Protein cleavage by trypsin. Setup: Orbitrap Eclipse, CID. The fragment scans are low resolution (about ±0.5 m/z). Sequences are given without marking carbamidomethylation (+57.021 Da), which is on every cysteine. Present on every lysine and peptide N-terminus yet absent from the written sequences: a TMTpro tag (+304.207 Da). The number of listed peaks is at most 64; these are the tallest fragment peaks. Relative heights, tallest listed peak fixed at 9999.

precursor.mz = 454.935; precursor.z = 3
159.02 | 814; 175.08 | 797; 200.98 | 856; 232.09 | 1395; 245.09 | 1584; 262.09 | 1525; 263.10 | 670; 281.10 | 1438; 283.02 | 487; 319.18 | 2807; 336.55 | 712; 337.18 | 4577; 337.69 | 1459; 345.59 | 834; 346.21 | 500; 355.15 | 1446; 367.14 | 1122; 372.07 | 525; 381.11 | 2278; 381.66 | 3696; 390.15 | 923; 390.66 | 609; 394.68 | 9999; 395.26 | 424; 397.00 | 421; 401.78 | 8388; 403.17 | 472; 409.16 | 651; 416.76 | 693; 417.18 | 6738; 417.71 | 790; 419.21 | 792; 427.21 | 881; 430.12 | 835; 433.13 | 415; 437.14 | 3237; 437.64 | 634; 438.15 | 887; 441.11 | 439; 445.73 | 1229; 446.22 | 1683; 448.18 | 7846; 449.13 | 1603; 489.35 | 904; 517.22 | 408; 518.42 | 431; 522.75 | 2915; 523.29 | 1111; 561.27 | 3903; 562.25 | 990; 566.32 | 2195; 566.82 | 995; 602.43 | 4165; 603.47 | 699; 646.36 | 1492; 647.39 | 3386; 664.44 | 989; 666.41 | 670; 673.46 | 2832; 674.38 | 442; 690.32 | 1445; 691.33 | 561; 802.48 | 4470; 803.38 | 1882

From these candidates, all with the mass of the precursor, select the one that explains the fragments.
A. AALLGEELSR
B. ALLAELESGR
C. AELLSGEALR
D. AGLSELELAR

Answer: B
In terms of matched b and y ions, the counts are 7 for A, 14 for B, 3 for C and 4 for D.

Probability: 0.99
What each peak is: 175.08 is y1, 232.09 is y2, 319.18 is y3, 448.18 is y4, 561.27 is y5, 281.10 is y5++, 690.32 is y6, 345.59 is y6++, 381.66 is y7++, 437.64 is y8++, 489.35 is b2, 602.43 is b3, 673.46 is b4, 802.48 is b5, 401.78 is b5++, 522.75 is b7++, 566.32 is b8++, 449.13 is y4 isotope, 562.25 is y5 isotope, 603.47 is b3 isotope, 674.38 is b4 isotope, 691.33 is y6 isotope, 803.38 is b5 isotope